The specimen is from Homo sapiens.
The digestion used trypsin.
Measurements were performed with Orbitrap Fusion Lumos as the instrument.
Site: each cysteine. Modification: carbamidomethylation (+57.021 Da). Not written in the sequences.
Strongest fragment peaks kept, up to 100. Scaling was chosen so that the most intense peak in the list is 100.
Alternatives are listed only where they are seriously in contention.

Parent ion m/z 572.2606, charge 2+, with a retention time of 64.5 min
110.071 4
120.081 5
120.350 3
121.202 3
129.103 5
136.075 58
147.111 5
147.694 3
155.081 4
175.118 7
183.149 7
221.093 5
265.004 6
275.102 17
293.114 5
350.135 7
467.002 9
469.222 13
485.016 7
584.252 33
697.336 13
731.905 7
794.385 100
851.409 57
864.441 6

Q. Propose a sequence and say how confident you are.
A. [+42.0106]-SYGPLDMYR (99%)

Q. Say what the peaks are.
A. 175.118 y1, 469.222 y3, 584.252 y4, 697.336 y5, 794.385 y6, 851.409 y7, 293.114 b2, 350.135 b3, 275.102 b2-H2O, 155.081 internal GP, 221.093 internal YG, 136.075 imm. Y

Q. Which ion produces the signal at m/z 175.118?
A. Assignment for m/z 175.118: y1, i.e. the last residue (R), charge 1+.

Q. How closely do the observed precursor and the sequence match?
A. The deviation from the calculated m/z of 572.2606 is 0.0 ppm.

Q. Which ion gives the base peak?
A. The peak at m/z 794.385 is assigned to y6, which represents the last 6 residues (PLDMYR), charge 1+.

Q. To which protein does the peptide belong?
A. Syntaxin-12 (STX12, Q86Y82), residues 2 to 10.